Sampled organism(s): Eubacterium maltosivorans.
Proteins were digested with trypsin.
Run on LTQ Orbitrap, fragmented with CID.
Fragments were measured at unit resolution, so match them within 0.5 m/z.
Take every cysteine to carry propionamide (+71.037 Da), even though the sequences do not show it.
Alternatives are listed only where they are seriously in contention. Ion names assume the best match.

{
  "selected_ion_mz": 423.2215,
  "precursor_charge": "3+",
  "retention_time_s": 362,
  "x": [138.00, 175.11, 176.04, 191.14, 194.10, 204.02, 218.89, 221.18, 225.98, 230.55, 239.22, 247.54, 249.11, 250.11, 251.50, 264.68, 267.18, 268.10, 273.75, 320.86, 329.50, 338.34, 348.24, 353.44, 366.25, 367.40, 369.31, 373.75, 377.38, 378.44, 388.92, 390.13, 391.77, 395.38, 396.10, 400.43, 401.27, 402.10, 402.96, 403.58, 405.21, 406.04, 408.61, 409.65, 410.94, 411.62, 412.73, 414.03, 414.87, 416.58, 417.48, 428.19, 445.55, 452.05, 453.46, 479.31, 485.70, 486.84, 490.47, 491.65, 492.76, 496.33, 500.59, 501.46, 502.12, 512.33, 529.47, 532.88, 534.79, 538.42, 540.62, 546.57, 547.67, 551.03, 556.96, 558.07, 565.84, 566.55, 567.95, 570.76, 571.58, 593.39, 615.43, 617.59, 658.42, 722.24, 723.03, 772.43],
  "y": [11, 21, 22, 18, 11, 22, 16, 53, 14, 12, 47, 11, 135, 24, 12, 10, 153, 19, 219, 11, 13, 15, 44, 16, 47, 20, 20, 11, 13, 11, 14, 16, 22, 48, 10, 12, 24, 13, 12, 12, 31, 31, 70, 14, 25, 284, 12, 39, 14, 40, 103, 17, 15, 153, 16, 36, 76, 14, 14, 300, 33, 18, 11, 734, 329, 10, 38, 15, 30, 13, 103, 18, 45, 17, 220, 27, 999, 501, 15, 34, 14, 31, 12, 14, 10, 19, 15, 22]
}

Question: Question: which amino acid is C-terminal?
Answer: Arginine, i.e. R.

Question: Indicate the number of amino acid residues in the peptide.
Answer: Length: 10 residues.

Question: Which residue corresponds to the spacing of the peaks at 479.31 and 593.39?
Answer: Gap: 114.08 | Match: asparagine (N) | Residue mass: 114.04

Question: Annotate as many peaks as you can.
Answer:
565.84  y_9²⁺
501.46  y_8²⁺
556.96  y_9-H2O²⁺
273.75  y_4²⁺
452.05  y_7²⁺
267.18  b_2
249.11  b_2-H2O
417.48  prec-H2O³⁺
395.38  y_6²⁺
239.22  a_2
366.25  b_3
348.24  b_3-H2O
479.31  b_4
593.39  b_5
175.11  y_1

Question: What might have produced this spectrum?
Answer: HEVLNETNRR
Reliability: near certain

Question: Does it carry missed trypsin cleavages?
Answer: Missed cleavage count: 1; located after R9.

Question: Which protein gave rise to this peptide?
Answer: Alpha/beta hydrolase (CPZ25_019210, A0A4P9CCE6), residues 286 to 295.

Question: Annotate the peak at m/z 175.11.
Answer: The m/z 175.11 peak is y_1, meaning the last residue (R), charge 1+.

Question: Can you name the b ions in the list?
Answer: b2, b3, b4 and b5.